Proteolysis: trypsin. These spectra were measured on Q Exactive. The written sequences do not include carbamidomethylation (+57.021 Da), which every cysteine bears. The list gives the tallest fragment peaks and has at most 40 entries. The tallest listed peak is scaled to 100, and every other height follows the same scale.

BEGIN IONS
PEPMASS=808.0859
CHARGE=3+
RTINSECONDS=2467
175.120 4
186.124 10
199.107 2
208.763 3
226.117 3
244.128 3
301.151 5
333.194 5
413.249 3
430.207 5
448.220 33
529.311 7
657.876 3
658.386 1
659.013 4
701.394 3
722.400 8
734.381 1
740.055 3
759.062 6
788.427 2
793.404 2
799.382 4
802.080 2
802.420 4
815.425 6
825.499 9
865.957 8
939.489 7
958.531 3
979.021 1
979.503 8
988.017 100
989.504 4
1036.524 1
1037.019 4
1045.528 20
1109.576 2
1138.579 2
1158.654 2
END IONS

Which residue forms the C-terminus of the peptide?
R, arginine.

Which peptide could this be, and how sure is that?
FGKDPFTGEERWFPAKPASVR
How sure: confident, 99%
Other contenders: nothing close

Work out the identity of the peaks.
175.12 [y1+] | 186.12 [internal-GK] | 244.13 [internal-KD] | 301.15 [internal-GKD] | 333.19 [b3+] | 413.25 [y8++] | 430.21 [b4-H2O+] | 448.22 [b4+] | 529.31 [y5+] | 657.88 [y11++] | 722.40 [y12++] | 740.06 [y19+++] | 759.06 [y20+++] | 799.38 [b13++] | 802.08 [prec-H2O+++] | 802.42 [prec-H2O+++ 13C] | 815.43 [y14++] | 825.50 [y8+] | 865.96 [y15++] | 939.49 [y16++] | 979.02 [y17-H2O++] | 979.50 [y17-NH3++] | 988.02 [y17++] | 1036.52 [y18-H2O++] | 1037.02 [y18-NH3++] | 1045.53 [y18++] | 1109.58 [y19++] | 1158.65 [y10+]